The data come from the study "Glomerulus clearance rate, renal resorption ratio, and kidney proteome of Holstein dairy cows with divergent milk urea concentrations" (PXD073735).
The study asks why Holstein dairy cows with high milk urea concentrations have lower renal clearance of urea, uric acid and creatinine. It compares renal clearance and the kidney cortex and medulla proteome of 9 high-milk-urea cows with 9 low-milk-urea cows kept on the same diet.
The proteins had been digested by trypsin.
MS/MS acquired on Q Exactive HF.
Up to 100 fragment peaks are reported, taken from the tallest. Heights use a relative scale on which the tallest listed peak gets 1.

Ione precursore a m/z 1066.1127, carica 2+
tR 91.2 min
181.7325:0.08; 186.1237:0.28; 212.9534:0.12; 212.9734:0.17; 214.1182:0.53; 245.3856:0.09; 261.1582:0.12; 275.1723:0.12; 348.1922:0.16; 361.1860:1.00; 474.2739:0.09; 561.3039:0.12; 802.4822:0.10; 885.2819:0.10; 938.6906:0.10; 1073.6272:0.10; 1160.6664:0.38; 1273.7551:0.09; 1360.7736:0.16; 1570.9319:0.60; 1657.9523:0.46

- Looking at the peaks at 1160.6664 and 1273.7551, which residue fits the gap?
  A difference of 113.0887 is observed; it matches leucine or isoleucine (L/I), residue mass 113.0841.

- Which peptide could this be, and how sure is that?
    NVFISPLSISSALAMVLLGAK 99%

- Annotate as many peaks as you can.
  - 186.1237: a2
- 214.1182: b2
- 261.1582: int FI
- 275.1723: y3
- 348.1922: int FIS
- 361.1860: b3
- 474.2739: b4
- 561.3039: b5
- 802.4822: y8
- 1073.6272: y11
- 1160.6664: y12
- 1273.7551: y13
- 1360.7736: y14
- 1570.9319: y16
- 1657.9523: y17

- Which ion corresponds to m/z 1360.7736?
  m/z: 1360.7736 | Ion: y14 | Description: the last 14 residues (SISSALAMVLLGAK), charge 1+